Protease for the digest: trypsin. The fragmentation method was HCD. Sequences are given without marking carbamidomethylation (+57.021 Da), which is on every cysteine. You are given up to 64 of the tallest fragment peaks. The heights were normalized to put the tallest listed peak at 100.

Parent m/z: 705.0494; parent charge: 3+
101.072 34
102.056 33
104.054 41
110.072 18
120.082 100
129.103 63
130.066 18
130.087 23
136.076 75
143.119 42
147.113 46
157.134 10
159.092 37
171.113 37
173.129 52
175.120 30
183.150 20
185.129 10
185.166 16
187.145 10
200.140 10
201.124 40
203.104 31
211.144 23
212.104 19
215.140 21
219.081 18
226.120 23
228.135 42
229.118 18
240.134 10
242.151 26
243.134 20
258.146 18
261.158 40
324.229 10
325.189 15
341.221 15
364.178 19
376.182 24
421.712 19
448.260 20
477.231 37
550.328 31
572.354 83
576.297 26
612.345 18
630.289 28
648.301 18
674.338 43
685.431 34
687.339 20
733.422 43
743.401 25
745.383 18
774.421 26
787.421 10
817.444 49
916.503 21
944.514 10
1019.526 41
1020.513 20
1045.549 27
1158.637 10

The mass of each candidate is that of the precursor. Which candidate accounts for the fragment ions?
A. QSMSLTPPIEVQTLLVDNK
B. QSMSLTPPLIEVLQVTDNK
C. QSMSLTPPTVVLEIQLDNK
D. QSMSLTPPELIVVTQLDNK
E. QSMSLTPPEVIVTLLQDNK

The answer is B, QSMSLTPPLIEVLQVTDNK. Match counts for b and y ions: 6 for A, 11 for B, 5 for C, 7 for D and 5 for E.

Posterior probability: 0.99
Fragment matches: 101.072 -> a1 | 102.056 -> immonium E | 104.054 -> immonium M | 129.103 -> y1-H2O | 130.087 -> y1-NH3 | 147.113 -> y1 | 261.158 -> y2 | 324.229 -> int PLI | 341.221 -> int VLQ | 376.182 -> y3 | 477.231 -> y4 | 576.297 -> y5 | 630.289 -> b6-H2O | 648.301 -> b6 | 687.339 -> y6-NH3 | 733.422 -> y13^2 | 817.444 -> y7 | 916.503 -> y8 | 1045.549 -> y9 | 1158.637 -> y10